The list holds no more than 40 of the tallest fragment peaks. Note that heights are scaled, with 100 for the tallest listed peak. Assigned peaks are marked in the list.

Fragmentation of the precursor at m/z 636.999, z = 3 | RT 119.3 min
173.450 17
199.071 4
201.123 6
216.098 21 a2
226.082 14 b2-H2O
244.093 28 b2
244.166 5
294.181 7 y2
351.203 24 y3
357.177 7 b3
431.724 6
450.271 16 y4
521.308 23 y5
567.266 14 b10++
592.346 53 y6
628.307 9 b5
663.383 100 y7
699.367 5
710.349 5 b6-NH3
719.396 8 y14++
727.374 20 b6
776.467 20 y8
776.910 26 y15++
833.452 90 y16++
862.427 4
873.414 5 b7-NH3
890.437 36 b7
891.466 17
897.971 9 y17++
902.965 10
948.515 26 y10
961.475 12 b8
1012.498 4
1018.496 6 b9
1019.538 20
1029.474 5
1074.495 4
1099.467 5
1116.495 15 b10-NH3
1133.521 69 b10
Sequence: NELDRVYAGDIAAAVGFK (high, 99%)
Explained intensity: 85%
Cleavages seen: 16 of 17
Taxon: Enterocloster hominis
Observed mass: 1907.975 Da
Order not fixed by the main ion series: F17-K18

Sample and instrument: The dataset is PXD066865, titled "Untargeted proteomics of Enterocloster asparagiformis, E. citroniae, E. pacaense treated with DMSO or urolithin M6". Conditions of this sample: material: cell lysate; treatment: vehicle (DMSO); time: 4 h. Protein digestion was performed with trypsin. Instrument used: Orbitrap Fusion.